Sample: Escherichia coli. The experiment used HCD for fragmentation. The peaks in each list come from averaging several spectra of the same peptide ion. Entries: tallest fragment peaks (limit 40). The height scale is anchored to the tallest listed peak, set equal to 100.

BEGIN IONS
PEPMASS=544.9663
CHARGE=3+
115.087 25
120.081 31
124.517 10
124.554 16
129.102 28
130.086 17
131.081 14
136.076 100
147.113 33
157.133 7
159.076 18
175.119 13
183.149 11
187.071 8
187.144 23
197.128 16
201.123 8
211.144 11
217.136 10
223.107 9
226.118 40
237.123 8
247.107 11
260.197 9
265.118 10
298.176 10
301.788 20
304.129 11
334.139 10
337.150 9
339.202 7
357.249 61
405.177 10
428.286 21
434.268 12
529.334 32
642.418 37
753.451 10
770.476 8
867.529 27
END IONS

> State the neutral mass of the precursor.
The m/z less the proton mass (1.00728), all multiplied by 3, is 1631.877 Da.

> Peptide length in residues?
15 residues long.

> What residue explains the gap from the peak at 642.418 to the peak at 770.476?
A gap of 128.058 fits glutamine (Q), residue mass 128.059.

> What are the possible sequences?
ASYTLTEPQLTAPLK (secure, 99%)

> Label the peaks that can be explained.
136.08 -> imm. Y, 357.25 -> y3, 226.12 -> int PQ, 642.42 -> y6, 147.11 -> y1, 529.33 -> y5, 129.10 -> y1-H2O, 867.53 -> y8, 428.29 -> y4, 159.08 -> b2, 130.09 -> y1-NH3, 131.08 -> a2, 434.27 -> y8^2, 211.14 -> int PL, 183.15 -> int PL-CO, 247.11 -> int YT-H2O, 304.13 -> b3-H2O, 265.12 -> int YT, 753.45 -> y7-NH3, 405.18 -> b4-H2O, 260.20 -> y2, 237.12 -> int YT-CO, 770.48 -> y7, 339.20 -> int PQL

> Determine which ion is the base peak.
The peak at m/z 136.076 is the ion imm. Y, which here means the immonium ion of tyrosine.

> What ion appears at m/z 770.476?
m/z 770.476 is identified as y7, representing the last 7 residues (QLTAPLK), charge 1+.

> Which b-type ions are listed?
b2.